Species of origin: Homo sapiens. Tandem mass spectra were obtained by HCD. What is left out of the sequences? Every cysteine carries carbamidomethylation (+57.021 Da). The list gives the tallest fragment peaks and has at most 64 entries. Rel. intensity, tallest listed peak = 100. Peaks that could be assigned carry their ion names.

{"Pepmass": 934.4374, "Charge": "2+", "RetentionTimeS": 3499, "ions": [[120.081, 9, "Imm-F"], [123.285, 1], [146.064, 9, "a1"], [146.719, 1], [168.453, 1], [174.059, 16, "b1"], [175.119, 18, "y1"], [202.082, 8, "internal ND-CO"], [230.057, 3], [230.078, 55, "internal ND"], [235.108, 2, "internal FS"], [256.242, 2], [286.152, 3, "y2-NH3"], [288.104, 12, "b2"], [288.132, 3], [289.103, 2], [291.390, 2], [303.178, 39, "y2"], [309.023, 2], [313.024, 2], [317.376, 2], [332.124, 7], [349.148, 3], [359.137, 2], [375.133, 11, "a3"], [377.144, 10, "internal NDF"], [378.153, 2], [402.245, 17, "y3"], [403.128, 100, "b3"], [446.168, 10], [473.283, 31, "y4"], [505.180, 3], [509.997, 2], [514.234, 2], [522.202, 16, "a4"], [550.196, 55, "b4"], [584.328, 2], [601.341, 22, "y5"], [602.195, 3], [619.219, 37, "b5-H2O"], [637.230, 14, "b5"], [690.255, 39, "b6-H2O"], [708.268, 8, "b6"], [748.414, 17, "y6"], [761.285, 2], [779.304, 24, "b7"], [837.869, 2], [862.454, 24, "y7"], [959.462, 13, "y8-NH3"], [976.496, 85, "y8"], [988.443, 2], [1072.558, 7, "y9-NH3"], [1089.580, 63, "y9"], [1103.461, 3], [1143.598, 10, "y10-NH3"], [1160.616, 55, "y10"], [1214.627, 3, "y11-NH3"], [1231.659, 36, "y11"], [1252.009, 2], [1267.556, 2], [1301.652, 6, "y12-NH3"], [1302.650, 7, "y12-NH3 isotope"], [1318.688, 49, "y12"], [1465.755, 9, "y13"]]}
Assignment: [+42.0106]-MNDFSAALNNFQAVQR
P(correct): 90%
Modified residues: acetylation on the N-terminus | Chemical formula: C80H122N24O26S | Monoisotopic mass: 1866.8683 Da | Protein match: Syntaxin-12 (STX12, Q86Y82) | Location: 107-122 | Organism: Homo sapiens | Observed mass: 1866.860 Da | Residues whose order the peaks leave open: none